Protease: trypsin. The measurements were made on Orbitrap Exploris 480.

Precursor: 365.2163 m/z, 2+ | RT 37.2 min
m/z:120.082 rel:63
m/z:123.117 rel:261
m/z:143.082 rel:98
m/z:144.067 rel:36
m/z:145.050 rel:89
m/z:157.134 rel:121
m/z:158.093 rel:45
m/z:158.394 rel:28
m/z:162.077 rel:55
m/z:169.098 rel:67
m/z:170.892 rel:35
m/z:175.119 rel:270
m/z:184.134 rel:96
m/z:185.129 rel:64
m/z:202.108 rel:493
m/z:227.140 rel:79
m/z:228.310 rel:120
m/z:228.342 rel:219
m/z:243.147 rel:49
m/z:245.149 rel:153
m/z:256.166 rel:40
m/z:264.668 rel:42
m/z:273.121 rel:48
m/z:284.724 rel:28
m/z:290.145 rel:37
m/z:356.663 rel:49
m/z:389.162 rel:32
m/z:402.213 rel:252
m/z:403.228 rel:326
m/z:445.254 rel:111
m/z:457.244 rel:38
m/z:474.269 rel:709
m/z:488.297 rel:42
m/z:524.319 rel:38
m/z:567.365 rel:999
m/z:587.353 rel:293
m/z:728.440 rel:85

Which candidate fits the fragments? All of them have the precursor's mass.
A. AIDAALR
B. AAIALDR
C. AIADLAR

B

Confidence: 0.99
Explained peaks: y4 = 474.269 | y3 = 403.228 | y5 = 587.353 | y1 = 175.119 | b2 = 143.082 | y2-NH3 = 273.121 | y1-NH3 = 158.093 | b3 = 256.166 | y4-NH3 = 457.244 | y2 = 290.145